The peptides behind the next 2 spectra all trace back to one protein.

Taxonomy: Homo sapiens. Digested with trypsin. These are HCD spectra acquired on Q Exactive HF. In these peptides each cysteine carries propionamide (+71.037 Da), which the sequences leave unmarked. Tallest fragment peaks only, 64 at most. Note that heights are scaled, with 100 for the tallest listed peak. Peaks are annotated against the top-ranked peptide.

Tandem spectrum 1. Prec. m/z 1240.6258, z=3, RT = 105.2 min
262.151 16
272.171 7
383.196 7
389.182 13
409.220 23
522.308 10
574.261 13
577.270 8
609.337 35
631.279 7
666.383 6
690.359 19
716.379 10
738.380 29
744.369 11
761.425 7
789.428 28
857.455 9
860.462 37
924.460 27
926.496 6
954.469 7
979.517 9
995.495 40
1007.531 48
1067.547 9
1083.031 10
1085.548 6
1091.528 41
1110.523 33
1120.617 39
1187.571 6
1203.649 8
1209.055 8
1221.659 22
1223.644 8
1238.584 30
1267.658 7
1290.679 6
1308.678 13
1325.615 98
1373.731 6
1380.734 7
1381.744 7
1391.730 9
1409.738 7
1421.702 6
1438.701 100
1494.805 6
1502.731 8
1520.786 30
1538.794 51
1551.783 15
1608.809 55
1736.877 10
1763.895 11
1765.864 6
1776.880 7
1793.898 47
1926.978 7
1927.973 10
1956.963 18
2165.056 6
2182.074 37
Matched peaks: 262.15 = y2; 409.22 = y3; 522.31 = y4; 609.34 = y5; 738.38 = y6; 924.46 = y7; 995.50 = y8; 1110.52 = y9; 1238.58 = y10; 1325.62 = y11; 1438.70 = y12; 1551.78 = y13; 1608.81 = y14; 1736.88 = y15; 1793.90 = y16; 1956.96 = y17; 2182.07 = y19; 1091.53 = y19(2+); 577.27 = b6; 690.36 = b7; 789.43 = b8; 860.46 = b9; 1007.53 = b10; 1120.62 = b11; 1221.66 = b12; 1308.68 = b13; 1409.74 = b14; 1538.79 = b15; 1763.90 = b17; 1926.98 = b18; 1776.88 = y16-NH3; 2165.06 = y19-NH3; 1083.03 = y19-NH3(2+); 1421.70 = y25-H2O(2+); 1203.65 = b12-H2O; 1290.68 = b13-H2O; 1391.73 = b14-H2O; 1520.79 = b15-H2O; 1381.74 = a14; 383.20 = internal PLGD; 389.18 = internal PQY; 574.26 = internal PQYGQ; 1927.97 = b18 13C
Proposed peptides:
1. GHPLGDIVAFLTSTEPQYGQGILSQDAWESLFSR, 99%

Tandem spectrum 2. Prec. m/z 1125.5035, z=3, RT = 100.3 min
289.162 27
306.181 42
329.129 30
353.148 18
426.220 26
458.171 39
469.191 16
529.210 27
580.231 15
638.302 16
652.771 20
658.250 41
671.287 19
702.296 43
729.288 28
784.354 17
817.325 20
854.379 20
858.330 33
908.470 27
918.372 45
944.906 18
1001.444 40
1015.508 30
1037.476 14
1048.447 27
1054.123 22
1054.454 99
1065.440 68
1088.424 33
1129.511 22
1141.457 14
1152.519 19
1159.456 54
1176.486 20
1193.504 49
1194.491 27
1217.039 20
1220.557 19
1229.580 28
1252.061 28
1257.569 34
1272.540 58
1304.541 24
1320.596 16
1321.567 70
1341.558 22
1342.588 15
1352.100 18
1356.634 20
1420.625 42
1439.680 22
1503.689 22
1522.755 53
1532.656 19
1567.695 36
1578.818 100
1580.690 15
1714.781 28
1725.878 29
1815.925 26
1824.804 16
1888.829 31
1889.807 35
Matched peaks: 289.16 = y2; 426.22 = y3; 702.30 = y5; 817.33 = y6; 918.37 = y7; 1065.44 = y8; 1193.50 = y9; 1321.57 = y10; 1420.63 = y11; 1567.70 = y12; 784.35 = y12(2+); 1714.78 = y13; 1888.83 = y14; 944.91 = y14(2+); 1001.44 = y15(2+); 1252.06 = y20(2+); 1352.10 = y22(2+); 1580.69 = y26(2+); 1054.12 = y26(3+); 638.30 = y5-CH4SO; 1176.49 = y9-NH3; 1257.57 = y10-CH4SO; 1304.54 = y10-NH3; 652.77 = y10-NH3(2+); 1356.63 = y11-CH4SO; 1503.69 = y12-CH4SO; 1824.80 = y14-CH4SO; 854.38 = b8-H2O; 1054.45 = b10-H2O; 329.13 = internal PGC; 458.17 = internal PGCE; 469.19 = internal CFF; 529.21 = internal PGCEA; 658.25 = internal PGCEAE
Proposed peptides:
1. LTPGCEAEAETEAICFFVQQFTDM[+15.9949]EHNR, 99%

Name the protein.
Fatty acid synthase (FASN, P49327).